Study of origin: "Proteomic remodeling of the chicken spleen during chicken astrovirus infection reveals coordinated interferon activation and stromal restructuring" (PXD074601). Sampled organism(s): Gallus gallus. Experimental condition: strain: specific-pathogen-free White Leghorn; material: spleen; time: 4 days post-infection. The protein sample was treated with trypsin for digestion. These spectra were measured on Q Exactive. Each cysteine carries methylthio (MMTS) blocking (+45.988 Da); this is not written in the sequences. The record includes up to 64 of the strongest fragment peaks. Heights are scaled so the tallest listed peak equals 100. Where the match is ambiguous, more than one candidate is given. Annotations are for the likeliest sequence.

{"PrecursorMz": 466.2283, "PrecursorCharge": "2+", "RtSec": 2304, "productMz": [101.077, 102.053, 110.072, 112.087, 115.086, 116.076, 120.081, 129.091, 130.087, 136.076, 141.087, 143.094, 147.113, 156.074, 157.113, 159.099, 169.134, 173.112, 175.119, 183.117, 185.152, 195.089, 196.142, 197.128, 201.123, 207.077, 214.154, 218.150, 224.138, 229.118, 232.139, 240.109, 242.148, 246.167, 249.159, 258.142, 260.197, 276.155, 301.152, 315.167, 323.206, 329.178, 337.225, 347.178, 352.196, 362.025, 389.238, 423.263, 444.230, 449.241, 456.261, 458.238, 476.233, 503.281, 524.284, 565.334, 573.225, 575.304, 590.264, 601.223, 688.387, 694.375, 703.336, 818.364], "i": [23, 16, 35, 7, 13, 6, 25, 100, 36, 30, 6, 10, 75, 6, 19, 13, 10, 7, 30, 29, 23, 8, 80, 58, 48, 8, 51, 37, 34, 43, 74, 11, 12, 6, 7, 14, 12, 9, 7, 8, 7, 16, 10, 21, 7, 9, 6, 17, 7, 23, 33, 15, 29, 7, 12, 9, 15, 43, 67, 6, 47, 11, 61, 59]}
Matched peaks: {"175.119": "y1", "232.139": "y2", "703.336": "y6", "818.364": "y7", "229.118": "b2", "573.225": "y5-NH3", "201.123": "a2", "112.087": "imm. R-NH3"}
Assignment: LDLNEDGR [almost certain]
Formula: C37H62N12O16
Share of listed intensity explained: 21%
Bond coverage: 4 of 7
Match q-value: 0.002
From protein: Solute carrier family 25 member 24 (SLC25A24, A0A8V0Y723)
Location: 31-38
Protein's organism: Gallus gallus
Neutral mass: 930.442 Da
Order not shown by the fragments: L3-D6